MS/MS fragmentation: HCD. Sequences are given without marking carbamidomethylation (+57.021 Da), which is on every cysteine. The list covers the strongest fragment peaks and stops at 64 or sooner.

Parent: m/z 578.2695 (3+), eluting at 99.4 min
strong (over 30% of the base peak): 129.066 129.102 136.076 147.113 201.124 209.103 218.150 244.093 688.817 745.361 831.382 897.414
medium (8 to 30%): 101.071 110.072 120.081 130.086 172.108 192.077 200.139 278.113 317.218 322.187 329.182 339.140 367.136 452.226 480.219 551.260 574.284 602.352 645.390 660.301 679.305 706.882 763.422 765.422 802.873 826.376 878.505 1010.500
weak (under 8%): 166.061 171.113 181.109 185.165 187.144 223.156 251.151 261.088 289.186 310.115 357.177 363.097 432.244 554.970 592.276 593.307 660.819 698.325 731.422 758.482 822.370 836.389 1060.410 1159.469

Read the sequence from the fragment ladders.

Precursor (3+) at m/z 578.2695: neutral mass 1731.787 Da.

y series (read from the C-terminus; start 19.018, water plus a proton):
y1 147.113: +128.095 = K
y2 218.150: +71.037 = A
y3 317.218: +99.068 = V
y4 432.244: +115.026 = D
y5 592.276: +160.032 = C(+57.02)
y6 679.305: +87.029 = S
y7 826.376: +147.071 = F
y8 897.414: +71.038 = A
y9 1010.500: +113.086 = L/I
Spacing between the final y ion and MH+: 722.29 = an unresolved gap

b ladder, starting at 1.007 for a proton, read from the N-terminus:
b? 129.066: +128.059 = possibly Q, or A + G
b? 244.093: +115.027 = D
b? 357.177: +113.084 = L/I
b? 836.389: +479.212 = an unresolved gap

Across the two ladders, b 357.177 to the complement of y 1010.500: 366.12 = an unresolved gap

That gives [128.059 Da]DL[366.12 Da]LAFSCDVAK; these steps do not settle the rest. L = Leu or Ile.

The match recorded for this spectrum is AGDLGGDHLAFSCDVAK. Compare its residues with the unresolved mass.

128.059: AG, 128.059 by calculation
366.12: GGDH, 366.129 by calculation
Peptide mass: 1731.789 Da (calculated).

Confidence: 99%
Peak assignments:
b3: 244.093
y13(2+): 688.817
y2: 218.150
y1: 147.113
y8: 897.414
b2: 129.066
y1-H2O: 129.102
y14(2+): 745.361
y2-NH3: 201.124
y16(2+): 831.382
H immonium: 110.072
F immonium: 120.081
y7: 826.376
y15(2+): 802.873
y1-NH3: 130.086
a2: 101.071
y9: 1010.500
y6: 679.305
a4: 329.182
int. HLA: 322.187
int. GGDH: 367.136
y3: 317.218
y10(2+): 574.284
y12(2+): 660.301
y2-H2O: 200.139
int. SCD: 363.097
int. HL: 251.151
y5: 592.276
b4: 357.177
b9: 836.389
int. GDH: 310.115
int. LG: 171.113
y4: 432.244
int. HL-CO: 223.156